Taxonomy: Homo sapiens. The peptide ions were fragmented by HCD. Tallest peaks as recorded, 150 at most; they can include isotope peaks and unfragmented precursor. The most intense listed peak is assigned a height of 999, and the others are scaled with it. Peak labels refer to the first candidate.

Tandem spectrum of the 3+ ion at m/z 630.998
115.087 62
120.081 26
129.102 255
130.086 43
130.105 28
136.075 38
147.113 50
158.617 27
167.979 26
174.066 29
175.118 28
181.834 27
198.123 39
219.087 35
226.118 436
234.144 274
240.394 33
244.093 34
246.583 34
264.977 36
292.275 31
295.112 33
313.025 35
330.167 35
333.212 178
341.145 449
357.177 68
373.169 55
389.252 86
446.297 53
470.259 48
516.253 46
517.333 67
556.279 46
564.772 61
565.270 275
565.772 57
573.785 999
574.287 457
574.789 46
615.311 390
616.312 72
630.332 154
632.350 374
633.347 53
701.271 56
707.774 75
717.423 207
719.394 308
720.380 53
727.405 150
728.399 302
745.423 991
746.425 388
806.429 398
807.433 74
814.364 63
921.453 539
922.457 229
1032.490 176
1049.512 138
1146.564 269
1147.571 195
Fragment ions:
ion	m/z
y1 +K	147.113
y2 +S	234.144
y3 +V	333.212
y4 +I	446.297
y5 +A	517.333
y7 +SD	719.394
y8 +S	806.429
y9 +D	921.453
y10 +Q	1049.512
y11 +P	1146.564
y11++	573.785
b3 +KFL	389.252
b6 +ENI	745.423
y1-H2O	129.102
y1-NH3	130.086
y10-NH3	1032.490
y10-H2O++	516.253
y11-NH3++	565.270
b5-NH3	615.311
b6-H2O	727.405
b6-NH3	728.399
a6	717.423
internal PQ-CO	198.123
internal PQ	226.118
internal EN	244.093
internal PQD	341.145
internal LEN	357.177
internal LENI	470.259
Imm-F	120.081
y1-H2O iso1	130.105
y11-NH3++ iso1	565.772
y11++ iso1	574.287
y11++ iso2	574.789
b5-NH3 iso1	616.312
b6 iso1	746.425
y8 iso1	807.433
y9 iso1	922.457
y11 iso1	1147.571
Potential peptides:
  KFLENIPQDSSDAIVSK: 99%
PTMs: none; Molecular formula: C83H135N21O29; Share of listed intensity explained: 86%; Bonds covered: 11 of 16; Protein: TBC1 domain family member 7 (TBC1D7, Q9P0N9); Organism: Homo sapiens; Measured neutral mass: 1889.972 Da